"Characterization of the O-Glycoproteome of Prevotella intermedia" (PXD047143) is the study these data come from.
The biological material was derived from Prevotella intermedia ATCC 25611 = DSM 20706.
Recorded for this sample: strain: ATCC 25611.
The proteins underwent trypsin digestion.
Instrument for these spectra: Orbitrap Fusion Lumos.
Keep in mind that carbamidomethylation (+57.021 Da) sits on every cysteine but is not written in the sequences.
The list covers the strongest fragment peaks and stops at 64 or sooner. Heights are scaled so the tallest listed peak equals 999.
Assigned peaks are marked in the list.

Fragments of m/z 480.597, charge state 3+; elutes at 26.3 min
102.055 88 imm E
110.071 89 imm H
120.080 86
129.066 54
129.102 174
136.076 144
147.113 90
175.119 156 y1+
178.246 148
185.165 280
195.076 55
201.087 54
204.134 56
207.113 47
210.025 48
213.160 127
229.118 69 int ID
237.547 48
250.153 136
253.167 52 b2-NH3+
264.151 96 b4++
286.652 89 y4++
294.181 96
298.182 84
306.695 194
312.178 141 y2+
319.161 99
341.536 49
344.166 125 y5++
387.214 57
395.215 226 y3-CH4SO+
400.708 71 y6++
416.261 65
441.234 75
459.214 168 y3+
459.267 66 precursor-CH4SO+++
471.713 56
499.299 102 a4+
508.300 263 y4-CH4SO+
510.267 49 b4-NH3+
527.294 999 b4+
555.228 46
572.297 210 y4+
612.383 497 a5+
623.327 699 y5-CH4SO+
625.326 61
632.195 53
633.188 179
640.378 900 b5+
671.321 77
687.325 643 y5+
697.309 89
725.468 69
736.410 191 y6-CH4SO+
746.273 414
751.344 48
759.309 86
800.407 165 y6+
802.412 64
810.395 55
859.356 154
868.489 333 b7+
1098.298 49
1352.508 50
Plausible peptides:
1. IREQIIDLM[Oxidation]HR (secure)
Chemical formula: C61H106N20O18S; Theoretical neutral mass: 1438.7715 Da; Intensity explained: 63%; Backbone bonds with an ion: 7 of 10; Residues the ladder does not order: I1-Q4